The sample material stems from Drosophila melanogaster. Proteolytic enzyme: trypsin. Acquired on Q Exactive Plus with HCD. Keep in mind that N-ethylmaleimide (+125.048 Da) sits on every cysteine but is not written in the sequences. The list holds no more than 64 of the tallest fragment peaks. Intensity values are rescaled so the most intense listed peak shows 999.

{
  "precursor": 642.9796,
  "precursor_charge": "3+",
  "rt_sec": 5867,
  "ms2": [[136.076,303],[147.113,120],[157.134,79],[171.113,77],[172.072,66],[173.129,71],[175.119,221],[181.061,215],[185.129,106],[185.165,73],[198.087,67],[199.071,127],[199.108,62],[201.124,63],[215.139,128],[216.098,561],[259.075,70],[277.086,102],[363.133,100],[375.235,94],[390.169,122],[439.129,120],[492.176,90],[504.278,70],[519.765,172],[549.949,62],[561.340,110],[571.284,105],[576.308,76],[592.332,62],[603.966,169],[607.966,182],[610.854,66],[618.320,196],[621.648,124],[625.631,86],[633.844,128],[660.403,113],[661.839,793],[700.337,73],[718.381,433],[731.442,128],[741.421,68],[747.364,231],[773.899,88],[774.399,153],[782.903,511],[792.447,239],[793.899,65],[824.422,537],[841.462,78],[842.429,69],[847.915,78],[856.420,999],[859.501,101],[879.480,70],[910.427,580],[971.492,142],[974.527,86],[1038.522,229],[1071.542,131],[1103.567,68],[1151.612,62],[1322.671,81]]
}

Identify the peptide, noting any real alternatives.
SQM[+15.9949]EIGNLKYENESLR (99%)

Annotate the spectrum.
| m/z | ion |
|---|---|
| 136.08 | imm. Y |
| 171.11 | int(IG) |
| 172.07 | int(GN) |
| 173.13 | int(SL-CO) |
| 175.12 | y1+ |
| 198.09 | b2-H2O+ |
| 199.07 | b2-NH3+ |
| 201.12 | int(SL) |
| 216.10 | b2+ |
| 259.08 | int(M[+15.9949]E-H2O) |
| 277.09 | int(M[+15.9949]E) |
| 363.13 | b3+ |
| 375.24 | y3+ |
| 390.17 | int(M[+15.9949]EI) |
| 492.18 | b4+ |
| 504.28 | y4+ |
| 519.77 | y8++ |
| 571.28 | y14+++ |
| 576.31 | y9++ |
| 618.32 | y5+ |
| 621.65 | p-CH4SO+++ |
| 661.84 | y11++ |
| 718.38 | y12++ |
| 747.36 | y6+ |
| 773.90 | y13-H2O++ |
| 774.40 | y13-H2O++ iso1 |
| 782.90 | y13++ |
| 824.42 | y14-CH4SO++ |
| 856.42 | y14++ |
| 910.43 | y7+ |
| 1038.52 | y8+ |
| 1151.61 | y9+ |
| 1322.67 | y11+ |